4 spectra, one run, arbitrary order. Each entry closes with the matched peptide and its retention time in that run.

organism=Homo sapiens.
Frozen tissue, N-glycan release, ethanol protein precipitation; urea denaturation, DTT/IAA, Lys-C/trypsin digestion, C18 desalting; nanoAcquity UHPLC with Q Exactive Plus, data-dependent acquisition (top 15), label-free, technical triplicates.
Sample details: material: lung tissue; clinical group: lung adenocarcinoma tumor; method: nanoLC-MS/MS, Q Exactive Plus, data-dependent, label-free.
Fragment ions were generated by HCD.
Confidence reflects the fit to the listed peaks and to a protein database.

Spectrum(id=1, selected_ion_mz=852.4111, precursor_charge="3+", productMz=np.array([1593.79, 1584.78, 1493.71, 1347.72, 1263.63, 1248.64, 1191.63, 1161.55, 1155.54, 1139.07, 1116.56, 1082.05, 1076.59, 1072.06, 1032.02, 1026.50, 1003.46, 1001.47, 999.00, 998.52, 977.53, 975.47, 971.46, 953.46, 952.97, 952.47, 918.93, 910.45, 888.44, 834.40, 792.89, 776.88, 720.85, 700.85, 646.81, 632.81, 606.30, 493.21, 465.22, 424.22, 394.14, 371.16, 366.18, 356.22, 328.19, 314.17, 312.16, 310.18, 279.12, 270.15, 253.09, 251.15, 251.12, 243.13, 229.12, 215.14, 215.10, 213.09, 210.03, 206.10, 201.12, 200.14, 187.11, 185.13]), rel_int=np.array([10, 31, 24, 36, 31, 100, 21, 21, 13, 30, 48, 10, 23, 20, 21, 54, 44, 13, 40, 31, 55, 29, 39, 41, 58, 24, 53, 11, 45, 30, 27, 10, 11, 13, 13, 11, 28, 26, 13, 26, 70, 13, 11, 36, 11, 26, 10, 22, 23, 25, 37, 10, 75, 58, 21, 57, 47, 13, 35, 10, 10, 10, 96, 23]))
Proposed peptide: MFDVLIHDPSHFLN(+0.98)YSTINYK
How sure: 0.99
Annotation:
y2 +YK 310.18
y3 +N 424.22
y7 888.44
y8 +N(+0.98) 1003.46
y9 +L 1116.56
y10 +F 1263.63
y11++ +H 700.85
y13 +PS 1584.78
y13++ 792.89
y15++ +HD 918.93
y16++ +I 975.47
y17++ +L 1032.02
y19++ +DV 1139.07
b2 +MF 279.12
b3 +D 394.14
b4 +V 493.21
b5 +L 606.30
b8 +IHD 971.46
b10 +PS 1155.54
b11++ +H 646.81
b13++ +FL 776.88
b14++ +N(+0.98) 834.40
b8-H2O 953.46
b17-NH3++ 1001.47
a2 251.12
a4 465.22
DV-CO internal 187.11
LN(+0.98)-CO internal 201.12
DP internal 213.09
DV internal 215.10
TI internal 215.14
LN(+0.98) internal 229.12
HD internal 253.09
DVL internal 328.19
IHD internal 366.18
RT: 85.5 min

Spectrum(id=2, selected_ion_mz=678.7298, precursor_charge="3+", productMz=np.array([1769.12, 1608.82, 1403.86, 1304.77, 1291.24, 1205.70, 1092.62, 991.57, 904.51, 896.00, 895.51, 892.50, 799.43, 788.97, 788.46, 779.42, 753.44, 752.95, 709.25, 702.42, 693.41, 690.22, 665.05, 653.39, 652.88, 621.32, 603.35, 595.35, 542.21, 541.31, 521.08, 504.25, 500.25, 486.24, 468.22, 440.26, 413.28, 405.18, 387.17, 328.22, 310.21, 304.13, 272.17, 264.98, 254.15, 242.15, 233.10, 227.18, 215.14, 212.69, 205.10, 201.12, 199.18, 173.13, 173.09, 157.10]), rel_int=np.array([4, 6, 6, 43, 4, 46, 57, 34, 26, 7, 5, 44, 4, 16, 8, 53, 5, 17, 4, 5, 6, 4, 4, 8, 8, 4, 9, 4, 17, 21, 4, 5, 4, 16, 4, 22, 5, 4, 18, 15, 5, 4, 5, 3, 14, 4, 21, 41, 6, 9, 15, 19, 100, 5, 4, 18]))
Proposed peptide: LITMATVVLTVLTHTPAPR
How sure: 0.99
Annotation:
y4 440.26
y5 +T 541.31
y7 +TH 779.42
y8 +L 892.50
y9 +V 991.57
y10 +T 1092.62
y11 +L 1205.70
y11++ 603.35
y12 +V 1304.77
y12++ 652.88
y13++ +V 702.42
y14++ +T 752.95
y15++ +A 788.46
y17++ +TM 904.51
b2 +LI 227.18
b3 +T 328.22
y13-H2O++ 693.41
y17-H2O++ 895.51
y17-NH3++ 896.00
b3-H2O 310.21
b15-H2O++ 788.97
a2 199.18
AT internal 173.09
TV-CO internal 173.13
TV internal 201.12
TM-CO internal 205.10
IT internal 215.14
TM internal 233.10
TMA internal 304.13
TMAT internal 405.18
TVVL internal 413.28
y12++ M+1 653.39
RT: 112.4 min

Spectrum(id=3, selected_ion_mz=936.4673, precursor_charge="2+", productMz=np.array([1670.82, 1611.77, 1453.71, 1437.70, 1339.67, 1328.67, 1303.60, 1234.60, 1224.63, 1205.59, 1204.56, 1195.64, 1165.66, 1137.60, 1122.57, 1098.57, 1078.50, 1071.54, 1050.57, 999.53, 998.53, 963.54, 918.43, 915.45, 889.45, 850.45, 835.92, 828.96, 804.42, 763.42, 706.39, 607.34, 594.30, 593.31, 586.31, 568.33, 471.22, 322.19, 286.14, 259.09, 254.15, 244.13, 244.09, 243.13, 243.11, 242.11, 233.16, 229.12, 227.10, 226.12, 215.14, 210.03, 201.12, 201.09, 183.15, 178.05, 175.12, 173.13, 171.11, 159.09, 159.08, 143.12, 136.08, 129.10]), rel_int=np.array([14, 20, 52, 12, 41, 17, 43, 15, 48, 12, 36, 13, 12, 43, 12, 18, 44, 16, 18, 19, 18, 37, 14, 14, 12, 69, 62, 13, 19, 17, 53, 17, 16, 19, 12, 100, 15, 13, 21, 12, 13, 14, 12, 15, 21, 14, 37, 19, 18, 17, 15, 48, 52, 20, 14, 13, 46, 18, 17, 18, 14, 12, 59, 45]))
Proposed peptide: LFGTNN(+0.98)SSSISGVWVFR
How sure: 0.95
Annotation:
y1 +R 175.12
y2 +F 322.19
y4 +WV 607.34
y6 +GV 763.42
y7 +S 850.45
y8 +I 963.54
y9 +S 1050.57
y10 +S 1137.60
y11 +S 1224.63
y12 +N(+0.98) 1339.67
y13 +N 1453.71
y15 +GT 1611.77
a2 233.16
SGV-H2O internal 226.12
SGV internal 244.13
W immonium 159.09
RT: 88.4 min

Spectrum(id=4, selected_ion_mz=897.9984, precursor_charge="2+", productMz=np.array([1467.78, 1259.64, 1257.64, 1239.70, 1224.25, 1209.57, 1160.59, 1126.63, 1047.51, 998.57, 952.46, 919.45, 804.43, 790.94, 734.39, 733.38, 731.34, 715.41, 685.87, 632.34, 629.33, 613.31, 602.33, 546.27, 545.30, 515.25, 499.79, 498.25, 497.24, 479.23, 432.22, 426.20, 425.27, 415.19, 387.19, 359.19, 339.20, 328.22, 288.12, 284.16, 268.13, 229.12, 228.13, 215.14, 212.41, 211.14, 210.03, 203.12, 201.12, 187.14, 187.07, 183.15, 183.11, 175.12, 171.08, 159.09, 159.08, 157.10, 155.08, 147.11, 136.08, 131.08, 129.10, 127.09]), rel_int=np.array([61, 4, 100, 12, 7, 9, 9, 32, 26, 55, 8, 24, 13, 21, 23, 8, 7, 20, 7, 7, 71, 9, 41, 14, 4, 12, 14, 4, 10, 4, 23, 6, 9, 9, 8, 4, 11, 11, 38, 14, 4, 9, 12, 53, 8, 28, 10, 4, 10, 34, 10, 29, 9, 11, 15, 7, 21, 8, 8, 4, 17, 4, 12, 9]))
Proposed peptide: TILPLPLQN(+0.98)ATVEAGTR
How sure: 0.98
Annotation:
y1 +R 175.12
y6 632.34
y7 +T 733.38
y8 +A 804.43
y9 +N(+0.98) 919.45
y10 +Q 1047.51
y11 +L 1160.59
y12 +P 1257.64
y12++ 629.33
y13++ +L 685.87
y14 +P 1467.78
y14++ 734.39
y15++ +L 790.94
b2 +TI 215.14
b3 +L 328.22
b4 +P 425.27
y10-H2O++ 515.25
a2 187.14
GT-CO internal 131.08
GT internal 159.08
TV-H2O internal 183.11
LP-CO internal 183.15
N(+0.98)A internal 187.07
TV internal 201.12
LP internal 211.14
VE internal 229.12
N(+0.98)AT internal 288.12
PLQ internal 339.20
N(+0.98)ATV internal 387.19
RT: 75.6 min